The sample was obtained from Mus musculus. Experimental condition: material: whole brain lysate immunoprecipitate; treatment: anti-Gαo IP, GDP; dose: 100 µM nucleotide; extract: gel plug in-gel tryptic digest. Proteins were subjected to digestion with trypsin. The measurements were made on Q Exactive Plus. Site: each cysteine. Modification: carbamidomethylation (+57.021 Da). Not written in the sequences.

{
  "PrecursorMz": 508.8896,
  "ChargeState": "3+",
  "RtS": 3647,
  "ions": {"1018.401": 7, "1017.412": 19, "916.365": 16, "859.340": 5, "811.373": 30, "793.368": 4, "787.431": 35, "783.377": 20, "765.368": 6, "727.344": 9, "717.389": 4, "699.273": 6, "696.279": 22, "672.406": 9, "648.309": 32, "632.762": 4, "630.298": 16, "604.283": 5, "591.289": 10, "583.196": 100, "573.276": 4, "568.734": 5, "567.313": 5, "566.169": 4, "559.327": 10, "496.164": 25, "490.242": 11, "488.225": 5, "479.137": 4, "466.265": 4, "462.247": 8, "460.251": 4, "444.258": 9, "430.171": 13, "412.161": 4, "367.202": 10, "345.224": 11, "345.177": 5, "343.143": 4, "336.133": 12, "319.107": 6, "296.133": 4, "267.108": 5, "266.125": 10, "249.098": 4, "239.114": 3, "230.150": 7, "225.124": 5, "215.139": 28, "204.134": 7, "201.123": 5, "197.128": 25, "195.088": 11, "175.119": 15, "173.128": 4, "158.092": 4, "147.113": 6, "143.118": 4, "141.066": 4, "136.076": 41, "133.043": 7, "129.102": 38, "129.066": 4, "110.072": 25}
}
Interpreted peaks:
* 336.133 = y2 +CR[+0.9840]
* 496.164 = y3 +C
* 583.196 = y4 +S
* 696.279 = y5 +L
* 859.340 = y6 +Y
* 430.171 = y6 2+
* 916.365 = y7 +G
* 1017.412 = y8 +T
* 158.092 = y1-H2O
* 319.107 = y2-NH3
* 479.137 = y3-NH3
* 566.169 = y4-NH3
* 568.734 = y9-H2O 2+
* 632.762 = y11-H2O 2+
* 225.124 = b2-H2O
* 490.242 = b5-H2O
* 591.289 = b6-H2O
* 648.309 = b7-H2O
* 811.373 = b8-H2O
* 215.139 = a2
* 129.066 = AG internal
* 173.128 = LS-CO internal
* 195.088 = GH internal
* 201.123 = LS internal
* 239.114 = HT internal
* 266.125 = AGH internal
* 296.133 = GHT internal
* 110.072 = immonium H
* 133.043 = immonium C(cam)
* 136.076 = immonium Y
Best hit: ELAGHTGYLSCCR[+0.9840]
Reliability: 0.35
Close rivals: none of these, probability 0.65